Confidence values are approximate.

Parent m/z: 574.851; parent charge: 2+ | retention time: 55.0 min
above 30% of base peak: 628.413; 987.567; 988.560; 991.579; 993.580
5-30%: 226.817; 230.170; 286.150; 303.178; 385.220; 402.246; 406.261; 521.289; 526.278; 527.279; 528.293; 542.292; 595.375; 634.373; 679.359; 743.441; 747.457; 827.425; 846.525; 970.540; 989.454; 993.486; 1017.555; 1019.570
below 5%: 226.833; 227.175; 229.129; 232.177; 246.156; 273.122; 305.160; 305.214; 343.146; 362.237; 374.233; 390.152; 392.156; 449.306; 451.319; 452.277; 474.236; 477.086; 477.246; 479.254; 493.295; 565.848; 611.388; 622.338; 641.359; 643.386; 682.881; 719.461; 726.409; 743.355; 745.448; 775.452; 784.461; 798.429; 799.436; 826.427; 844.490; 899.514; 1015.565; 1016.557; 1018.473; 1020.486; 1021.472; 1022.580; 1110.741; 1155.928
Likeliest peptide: [+304.2071]-TDLIVGAR, 0.99
PTMs: a TMTpro tag on the N-terminus
Chemical formula: C44[13C]7H90N12[15N]2O15
Theoretical neutral mass: 1147.6886 Da
Explained intensity: 31%
Source protein: ABC-type antimicrobial peptide transporter, permease component (Bd1112, Q6MNW8)
Protein's organism: Bdellovibrio bacteriovorus
Peak annotations:
628.41 → y(6)
747.46 → b(4)
634.37 → b(3)
521.29 → b(2)
385.22 → y(4)-NH3
286.15 → y(3)-NH3
743.44 → y(7)
846.53 → b(5)
406.26 → b(1)
402.25 → y(4)
303.18 → y(3)
565.85 → p-H2O(2+)
719.46 → a(4)
305.21 → tag ion
229.13 → y(2)-NH3
611.39 → y(6)-NH3
246.16 → y(2)
726.41 → y(7)-NH3
493.30 → a(2)
Probable second peptide in the scan: [+304.2071]-TSEGFFR [z=2] - y(4) 526.28, b(3) 622.34, b(4) 679.36, b(5) 826.43

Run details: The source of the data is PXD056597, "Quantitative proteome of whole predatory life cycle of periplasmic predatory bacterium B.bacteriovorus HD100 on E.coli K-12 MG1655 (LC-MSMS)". The sample material stems from Bdellovibrio bacteriovorus HD100. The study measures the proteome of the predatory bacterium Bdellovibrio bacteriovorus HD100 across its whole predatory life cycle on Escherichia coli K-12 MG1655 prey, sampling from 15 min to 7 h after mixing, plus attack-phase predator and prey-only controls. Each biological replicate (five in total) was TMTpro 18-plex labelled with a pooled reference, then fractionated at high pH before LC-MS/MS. Sample details: strain: HD100 and K-12 MG1655; material: cell pellet; genotype: wild type; medium: Ca/HEPES buffer. The digesting enzyme was trypsin. For these measurements the instrument was Orbitrap Fusion Lumos.